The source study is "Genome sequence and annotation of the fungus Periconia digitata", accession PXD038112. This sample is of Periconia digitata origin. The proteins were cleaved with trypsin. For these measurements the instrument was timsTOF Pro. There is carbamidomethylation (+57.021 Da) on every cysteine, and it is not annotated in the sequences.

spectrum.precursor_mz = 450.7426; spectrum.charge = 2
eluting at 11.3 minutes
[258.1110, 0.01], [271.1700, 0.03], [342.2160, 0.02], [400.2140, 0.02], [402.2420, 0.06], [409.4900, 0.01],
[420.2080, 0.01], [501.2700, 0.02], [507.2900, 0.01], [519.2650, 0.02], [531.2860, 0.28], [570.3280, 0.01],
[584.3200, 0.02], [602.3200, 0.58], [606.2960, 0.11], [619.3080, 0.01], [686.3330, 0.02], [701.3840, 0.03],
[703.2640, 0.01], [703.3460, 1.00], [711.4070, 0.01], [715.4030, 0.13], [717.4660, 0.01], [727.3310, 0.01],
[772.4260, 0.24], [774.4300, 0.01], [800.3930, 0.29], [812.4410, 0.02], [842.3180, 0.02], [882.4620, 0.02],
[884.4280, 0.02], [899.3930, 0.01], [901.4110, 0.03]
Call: GAGLAEGAVR (confident)
Mods: none; Elemental formula: C37H65N13O13; Share of listed intensity explained: 42%; Cleavages seen: 5 of 9; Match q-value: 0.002; Source protein: FAD-binding PCMH-type domain-containing protein (PDIGIT_LOCUS10063, A0A9W4UL03); Protein's organism: Periconia digitata; Order not shown by the fragments: G1-A2, G7-R10
What each peak is:
- 402.2420: y_4+
- 531.2860: y_5+
- 602.3200: y_6+
- 715.4030: y_7+
- 772.4260: y_8+